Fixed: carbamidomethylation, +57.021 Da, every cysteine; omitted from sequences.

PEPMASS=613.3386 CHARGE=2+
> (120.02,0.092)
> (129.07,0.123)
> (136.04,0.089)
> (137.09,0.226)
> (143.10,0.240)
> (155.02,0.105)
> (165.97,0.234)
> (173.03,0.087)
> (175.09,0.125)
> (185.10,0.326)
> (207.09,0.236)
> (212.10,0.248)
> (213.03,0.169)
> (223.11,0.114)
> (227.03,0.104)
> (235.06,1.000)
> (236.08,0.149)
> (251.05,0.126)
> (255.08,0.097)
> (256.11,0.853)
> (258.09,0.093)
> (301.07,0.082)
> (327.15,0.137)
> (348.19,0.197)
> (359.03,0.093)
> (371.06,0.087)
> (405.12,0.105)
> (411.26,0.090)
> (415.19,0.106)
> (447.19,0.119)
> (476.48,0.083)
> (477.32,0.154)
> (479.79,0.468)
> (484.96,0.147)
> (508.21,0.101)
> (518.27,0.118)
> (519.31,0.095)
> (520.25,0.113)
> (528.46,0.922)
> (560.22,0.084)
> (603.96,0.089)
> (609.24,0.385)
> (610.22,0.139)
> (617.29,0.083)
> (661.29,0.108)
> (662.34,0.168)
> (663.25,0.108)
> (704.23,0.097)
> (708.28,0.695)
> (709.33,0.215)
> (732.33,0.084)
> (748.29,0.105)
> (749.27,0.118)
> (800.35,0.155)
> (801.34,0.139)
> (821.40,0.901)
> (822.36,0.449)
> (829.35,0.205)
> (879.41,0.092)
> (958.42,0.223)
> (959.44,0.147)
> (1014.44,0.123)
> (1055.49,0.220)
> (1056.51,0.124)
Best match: GIPHLVTHDAR(+10.01) (prob. 0.99)
Formula: C47[13C]6H86N14[15N]4O15
Precursor error: +1.9 ppm
Cleavages seen: 9 of 10
Neutral mass: 1224.663 Da
Order not shown by the fragments: G1-I2
Fragment assignments:
528.46: y9++
821.40: y7
256.11: y2
708.28: y6
479.79: y8++
822.36: y7 13C
609.24: y5
185.10: y1
143.10: a2
958.42: y8
1055.49: y9
709.33: y6 13C
959.44: y8 13C
610.22: y5 13C
1056.51: y9 13C
518.27: b5
405.12: b4
508.21: y4
411.26: y7++
371.06: y3
617.29: b6

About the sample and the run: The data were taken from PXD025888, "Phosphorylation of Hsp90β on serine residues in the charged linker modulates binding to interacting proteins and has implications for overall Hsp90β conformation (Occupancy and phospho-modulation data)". Origin (species): Homo sapiens. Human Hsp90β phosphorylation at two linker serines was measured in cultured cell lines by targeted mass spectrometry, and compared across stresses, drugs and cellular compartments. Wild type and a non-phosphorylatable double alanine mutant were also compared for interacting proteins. MS instrument: Orbitrap Fusion. Fragment tolerance: 0.5 m/z.